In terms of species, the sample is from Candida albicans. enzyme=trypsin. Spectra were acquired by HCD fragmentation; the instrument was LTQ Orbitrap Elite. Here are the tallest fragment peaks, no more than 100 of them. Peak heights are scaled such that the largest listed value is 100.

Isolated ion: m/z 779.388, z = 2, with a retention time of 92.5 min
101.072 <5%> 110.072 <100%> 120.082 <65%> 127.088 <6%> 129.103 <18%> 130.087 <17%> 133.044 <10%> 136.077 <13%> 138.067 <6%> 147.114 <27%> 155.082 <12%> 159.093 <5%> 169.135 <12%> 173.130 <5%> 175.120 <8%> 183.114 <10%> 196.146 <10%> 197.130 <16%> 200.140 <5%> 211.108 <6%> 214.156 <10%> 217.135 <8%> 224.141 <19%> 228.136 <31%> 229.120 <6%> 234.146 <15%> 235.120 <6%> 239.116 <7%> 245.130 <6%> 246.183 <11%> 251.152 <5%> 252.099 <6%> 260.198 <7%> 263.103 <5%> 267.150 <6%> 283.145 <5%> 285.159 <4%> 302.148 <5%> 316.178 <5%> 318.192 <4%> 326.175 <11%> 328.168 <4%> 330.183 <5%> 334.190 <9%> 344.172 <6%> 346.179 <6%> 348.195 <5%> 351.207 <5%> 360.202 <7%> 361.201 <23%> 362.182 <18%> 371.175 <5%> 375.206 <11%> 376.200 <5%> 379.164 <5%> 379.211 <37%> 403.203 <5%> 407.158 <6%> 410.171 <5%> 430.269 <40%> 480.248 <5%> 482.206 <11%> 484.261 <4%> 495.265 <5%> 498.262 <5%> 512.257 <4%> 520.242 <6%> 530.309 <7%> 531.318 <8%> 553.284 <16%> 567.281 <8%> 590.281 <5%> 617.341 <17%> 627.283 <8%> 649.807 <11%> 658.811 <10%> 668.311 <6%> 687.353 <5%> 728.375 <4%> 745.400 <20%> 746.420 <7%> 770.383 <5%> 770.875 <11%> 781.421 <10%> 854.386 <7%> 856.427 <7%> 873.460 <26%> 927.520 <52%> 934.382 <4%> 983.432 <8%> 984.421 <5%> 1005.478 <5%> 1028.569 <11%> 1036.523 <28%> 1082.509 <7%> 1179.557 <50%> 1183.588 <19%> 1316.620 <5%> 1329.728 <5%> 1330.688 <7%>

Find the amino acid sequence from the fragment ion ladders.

Neutral mass 1556.761 Da (precursor m/z 779.388, 2+).

y series, C-terminal residue first, counted from water plus a proton (19.018):
y1 147.114: +128.096 = K
y2 246.183: +99.069 = V
y4 553.284: +307.101 = a gap that may be C(+57.02) + F (this step gives no order)
y5 668.311: +115.027 = D
y6 854.386: +186.075 = W
y7 983.432: +129.046 = E
y8 1082.509: +99.077 = V
y9 1179.557: +97.048 = P
y10 1316.620: +137.063 = H
Step from the last y ion to MH+: 241.15 = a gap that may be L/I + Q (this step gives no order)

Stepping through the b ions from the N-terminus, beginning from a proton (1.007):
b ion 379.211: +378.204 = a stretch of undetermined residues
b ion 1005.478: +626.267 = a stretch of undetermined residues

Sequence with mass gaps: [241.15]HPVEWD[307.101]VK.

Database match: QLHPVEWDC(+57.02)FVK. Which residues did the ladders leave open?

QL weighs 241.143, for the gap of 241.15.
C(+57.02)F weighs 307.099, for the gap of 307.101.
The peptide's calculated mass is 1556.745 Da.

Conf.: 99%
Peak annotations: 147.114 y1 +K, 246.183 y2 +V, 553.284 y4 +C(+57.02)F, 668.311 y5 +D, 854.386 y6 +W, 983.432 y7 +E, 1082.509 y8 +V, 1179.557 y9 +P, 590.281 y9++, 1316.620 y10 +H, 658.811 y10++, 379.211 b3 +QLH, 1005.478 b8, 129.103 y1-H2O, 130.087 y1-NH3, 649.807 y10-H2O++, 224.141 b2-H2O, 361.201 b3-H2O, 362.182 b3-NH3, 687.353 b6-NH3, 101.072 a1, 214.156 a2, 770.383 precursor-H2O++, 770.875 precursor-NH3++, 169.135 internal PV-CO, 197.130 internal PV, 211.108 internal VE-H2O, 229.120 internal VE, 235.120 internal HP, 251.152 internal LH, 326.175 internal PVE, 334.190 internal HPV, 512.257 internal PVEW, 627.283 internal PVEWD, 110.072 imm. H, 120.082 imm. F, 133.044 imm. C(cam), 159.093 imm. W
Probably co-isolated: LNFFYQQSAVNAR (2+, m/z 779.40): 175.120 y1, 228.136 b2, 360.202 y3, 375.206 b3, 530.309 y5, 617.341 y6, 745.400 y7, 873.460 y8, 1036.523 y9, 1183.588 y10